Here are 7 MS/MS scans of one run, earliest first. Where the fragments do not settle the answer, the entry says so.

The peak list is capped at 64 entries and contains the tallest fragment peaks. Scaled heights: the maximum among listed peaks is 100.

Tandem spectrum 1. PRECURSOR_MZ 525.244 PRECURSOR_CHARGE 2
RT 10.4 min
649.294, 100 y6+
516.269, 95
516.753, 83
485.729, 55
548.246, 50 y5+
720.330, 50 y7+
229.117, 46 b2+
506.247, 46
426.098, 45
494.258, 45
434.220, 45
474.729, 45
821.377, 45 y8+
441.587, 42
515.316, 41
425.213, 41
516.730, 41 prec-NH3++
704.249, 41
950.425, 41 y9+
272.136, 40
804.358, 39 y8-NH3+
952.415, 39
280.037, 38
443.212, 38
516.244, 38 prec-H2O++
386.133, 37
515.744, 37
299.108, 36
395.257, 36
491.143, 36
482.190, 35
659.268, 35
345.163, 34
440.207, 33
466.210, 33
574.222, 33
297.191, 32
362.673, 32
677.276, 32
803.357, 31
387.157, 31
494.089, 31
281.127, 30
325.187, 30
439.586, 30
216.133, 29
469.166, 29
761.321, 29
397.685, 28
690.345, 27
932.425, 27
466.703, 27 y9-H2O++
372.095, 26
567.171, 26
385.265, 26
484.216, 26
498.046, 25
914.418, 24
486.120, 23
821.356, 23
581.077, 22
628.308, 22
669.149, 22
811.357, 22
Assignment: VETATN(+0.98)GNSR
Reliability: more likely than not
Competing matches: VETATNGN(+0.98)SR (less likely)

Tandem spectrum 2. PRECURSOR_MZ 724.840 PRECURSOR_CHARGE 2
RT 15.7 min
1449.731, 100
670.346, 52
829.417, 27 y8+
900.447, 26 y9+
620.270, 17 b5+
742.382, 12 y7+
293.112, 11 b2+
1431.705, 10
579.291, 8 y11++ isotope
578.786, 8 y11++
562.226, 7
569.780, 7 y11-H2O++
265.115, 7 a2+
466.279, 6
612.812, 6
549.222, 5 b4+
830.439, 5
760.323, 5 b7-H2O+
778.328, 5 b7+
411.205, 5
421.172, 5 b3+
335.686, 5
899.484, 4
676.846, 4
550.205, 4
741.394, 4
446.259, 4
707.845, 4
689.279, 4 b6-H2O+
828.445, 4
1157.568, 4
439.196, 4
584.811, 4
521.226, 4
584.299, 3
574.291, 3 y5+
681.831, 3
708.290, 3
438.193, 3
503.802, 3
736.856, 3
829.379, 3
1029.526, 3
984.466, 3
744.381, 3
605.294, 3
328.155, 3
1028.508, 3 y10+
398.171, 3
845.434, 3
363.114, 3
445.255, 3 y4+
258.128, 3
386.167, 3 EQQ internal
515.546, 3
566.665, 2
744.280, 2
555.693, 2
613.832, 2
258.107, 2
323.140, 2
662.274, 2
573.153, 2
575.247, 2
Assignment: YEQQASAPQ(+0.98)AQAR
Reliability: highly likely
Competing matches: YEQQASAPQAQ(+0.98)AR (less likely)

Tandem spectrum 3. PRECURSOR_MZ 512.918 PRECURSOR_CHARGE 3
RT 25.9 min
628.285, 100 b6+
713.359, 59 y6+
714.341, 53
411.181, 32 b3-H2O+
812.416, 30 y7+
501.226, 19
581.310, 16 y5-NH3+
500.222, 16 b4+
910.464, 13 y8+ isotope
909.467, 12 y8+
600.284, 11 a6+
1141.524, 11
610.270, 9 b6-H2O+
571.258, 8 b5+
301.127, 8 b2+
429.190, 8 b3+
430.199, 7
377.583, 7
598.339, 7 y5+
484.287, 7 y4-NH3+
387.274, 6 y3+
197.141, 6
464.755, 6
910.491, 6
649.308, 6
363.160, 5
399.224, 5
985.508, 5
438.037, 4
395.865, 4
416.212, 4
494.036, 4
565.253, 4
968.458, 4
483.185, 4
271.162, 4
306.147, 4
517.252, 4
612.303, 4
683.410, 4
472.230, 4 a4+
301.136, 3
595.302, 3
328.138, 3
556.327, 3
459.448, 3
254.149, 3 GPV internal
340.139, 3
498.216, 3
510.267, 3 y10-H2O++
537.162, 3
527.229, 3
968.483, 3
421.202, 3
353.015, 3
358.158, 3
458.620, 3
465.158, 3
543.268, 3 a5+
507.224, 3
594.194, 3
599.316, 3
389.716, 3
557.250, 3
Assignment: HYQAAGPVDD(-18.01)NVLR
Reliability: about even
Competing matches: HYQAAGPVD(-18.01)DNVLR (less likely)

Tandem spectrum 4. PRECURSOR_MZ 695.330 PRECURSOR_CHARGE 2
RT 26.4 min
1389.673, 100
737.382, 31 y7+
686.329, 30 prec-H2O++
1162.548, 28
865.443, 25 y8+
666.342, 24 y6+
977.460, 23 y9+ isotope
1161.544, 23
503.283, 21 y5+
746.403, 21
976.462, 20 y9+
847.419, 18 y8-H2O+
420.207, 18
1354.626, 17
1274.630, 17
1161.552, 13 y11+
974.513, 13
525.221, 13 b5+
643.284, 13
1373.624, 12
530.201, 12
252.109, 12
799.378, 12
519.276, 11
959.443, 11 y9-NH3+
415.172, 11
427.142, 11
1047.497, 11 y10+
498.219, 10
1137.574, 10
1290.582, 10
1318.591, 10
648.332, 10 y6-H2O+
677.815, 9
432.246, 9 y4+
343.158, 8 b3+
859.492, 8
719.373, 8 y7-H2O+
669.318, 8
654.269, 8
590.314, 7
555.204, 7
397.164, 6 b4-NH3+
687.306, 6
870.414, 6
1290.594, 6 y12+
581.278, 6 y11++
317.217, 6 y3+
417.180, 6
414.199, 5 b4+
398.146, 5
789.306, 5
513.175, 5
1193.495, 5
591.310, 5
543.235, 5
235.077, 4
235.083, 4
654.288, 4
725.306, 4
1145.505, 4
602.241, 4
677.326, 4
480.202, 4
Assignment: VENAE(-18.01)QAYADAVK
Reliability: highly likely

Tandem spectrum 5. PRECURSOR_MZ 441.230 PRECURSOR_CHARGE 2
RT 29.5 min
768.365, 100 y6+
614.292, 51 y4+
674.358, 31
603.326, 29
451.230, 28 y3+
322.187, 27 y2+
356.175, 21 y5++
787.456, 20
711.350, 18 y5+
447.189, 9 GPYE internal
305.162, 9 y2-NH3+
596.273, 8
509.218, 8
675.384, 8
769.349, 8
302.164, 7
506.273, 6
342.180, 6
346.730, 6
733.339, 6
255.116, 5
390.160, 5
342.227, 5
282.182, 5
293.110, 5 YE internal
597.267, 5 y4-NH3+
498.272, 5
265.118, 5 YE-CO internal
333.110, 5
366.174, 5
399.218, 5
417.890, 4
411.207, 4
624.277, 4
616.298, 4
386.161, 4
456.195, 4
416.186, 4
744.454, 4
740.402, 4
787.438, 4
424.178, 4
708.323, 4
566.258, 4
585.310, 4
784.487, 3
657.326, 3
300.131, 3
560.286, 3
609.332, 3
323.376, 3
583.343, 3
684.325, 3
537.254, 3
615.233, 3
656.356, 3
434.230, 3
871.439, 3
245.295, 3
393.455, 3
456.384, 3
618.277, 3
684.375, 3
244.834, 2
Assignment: IGPYEFR
Reliability: almost certain

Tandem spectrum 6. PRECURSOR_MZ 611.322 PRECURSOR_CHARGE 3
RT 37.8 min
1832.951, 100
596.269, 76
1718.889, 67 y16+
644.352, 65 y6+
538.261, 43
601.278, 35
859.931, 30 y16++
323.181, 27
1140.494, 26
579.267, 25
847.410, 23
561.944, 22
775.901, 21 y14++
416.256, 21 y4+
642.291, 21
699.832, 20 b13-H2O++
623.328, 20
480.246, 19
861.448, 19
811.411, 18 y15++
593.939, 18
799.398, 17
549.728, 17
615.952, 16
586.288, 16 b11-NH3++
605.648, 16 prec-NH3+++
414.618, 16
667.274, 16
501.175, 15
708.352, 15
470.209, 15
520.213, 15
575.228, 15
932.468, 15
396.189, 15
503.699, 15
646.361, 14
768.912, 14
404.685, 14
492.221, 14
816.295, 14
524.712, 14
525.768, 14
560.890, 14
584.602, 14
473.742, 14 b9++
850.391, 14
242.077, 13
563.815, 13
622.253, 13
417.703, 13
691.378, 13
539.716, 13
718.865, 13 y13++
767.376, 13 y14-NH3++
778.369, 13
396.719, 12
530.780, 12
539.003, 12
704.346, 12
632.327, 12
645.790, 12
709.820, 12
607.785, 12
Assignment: IPANINHGELEPMAIGR
Reliability: more likely than not

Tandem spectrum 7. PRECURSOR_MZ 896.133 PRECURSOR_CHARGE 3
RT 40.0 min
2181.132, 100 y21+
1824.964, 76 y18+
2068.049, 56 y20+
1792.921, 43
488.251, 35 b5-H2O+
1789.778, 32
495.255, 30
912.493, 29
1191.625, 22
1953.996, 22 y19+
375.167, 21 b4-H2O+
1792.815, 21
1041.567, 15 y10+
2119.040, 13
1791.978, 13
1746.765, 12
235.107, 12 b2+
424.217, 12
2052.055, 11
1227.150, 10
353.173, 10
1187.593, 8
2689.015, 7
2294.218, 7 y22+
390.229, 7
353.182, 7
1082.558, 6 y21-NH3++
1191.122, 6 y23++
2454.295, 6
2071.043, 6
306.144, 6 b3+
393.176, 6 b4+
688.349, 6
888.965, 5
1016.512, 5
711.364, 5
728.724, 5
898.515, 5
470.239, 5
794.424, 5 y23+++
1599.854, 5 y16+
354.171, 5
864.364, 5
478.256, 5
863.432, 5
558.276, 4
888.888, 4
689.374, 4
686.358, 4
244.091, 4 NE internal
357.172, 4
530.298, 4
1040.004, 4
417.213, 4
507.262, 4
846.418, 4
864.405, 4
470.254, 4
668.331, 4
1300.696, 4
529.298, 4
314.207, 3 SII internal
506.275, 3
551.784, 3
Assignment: SFASIINEPQGAIMSVGAGEQ(+0.98)RPVVK
Reliability: more likely than not

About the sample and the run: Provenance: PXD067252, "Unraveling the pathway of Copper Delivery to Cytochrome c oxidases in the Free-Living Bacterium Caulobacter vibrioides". Derived from Caulobacter vibrioides NA1000. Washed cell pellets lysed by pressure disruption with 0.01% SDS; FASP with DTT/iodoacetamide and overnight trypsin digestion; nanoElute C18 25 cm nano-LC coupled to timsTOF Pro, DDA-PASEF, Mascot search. Sample details: strain: NA1000; material: whole cells. Digestion enzyme: trypsin. Recorded on timsTOF Pro.